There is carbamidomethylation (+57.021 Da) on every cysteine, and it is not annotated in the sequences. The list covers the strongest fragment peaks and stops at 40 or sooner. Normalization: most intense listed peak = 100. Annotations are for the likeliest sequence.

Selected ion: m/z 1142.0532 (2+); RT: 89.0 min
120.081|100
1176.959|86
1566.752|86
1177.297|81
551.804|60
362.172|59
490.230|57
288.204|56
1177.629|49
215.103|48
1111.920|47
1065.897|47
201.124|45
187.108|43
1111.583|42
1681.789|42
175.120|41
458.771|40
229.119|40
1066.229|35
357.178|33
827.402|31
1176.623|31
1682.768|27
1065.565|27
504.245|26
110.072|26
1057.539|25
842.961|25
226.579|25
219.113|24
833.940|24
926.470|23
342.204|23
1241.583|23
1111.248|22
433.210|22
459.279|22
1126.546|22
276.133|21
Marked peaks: 120.081 [immonium F], 187.108 [a2], 215.103 [b2], 276.133 [int. FAG], 357.178 [int. QVE], 362.172 [b3], 433.210 [b4], 490.230 [b5], 504.245 [int. QVEF], 827.402 [y7], 926.470 [y8]
Peptide candidates:
- DVFAGIDPDLDAQVEFGAFQ(+0.98)K (prob. 80%)
- something else (prob. 20%)

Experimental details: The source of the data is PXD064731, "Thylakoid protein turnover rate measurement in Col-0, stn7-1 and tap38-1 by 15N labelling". The sample is from Arabidopsis thaliana. Protease: trypsin. The instrument in this experiment was Orbitrap Exploris 240; ions were fragmented by HCD.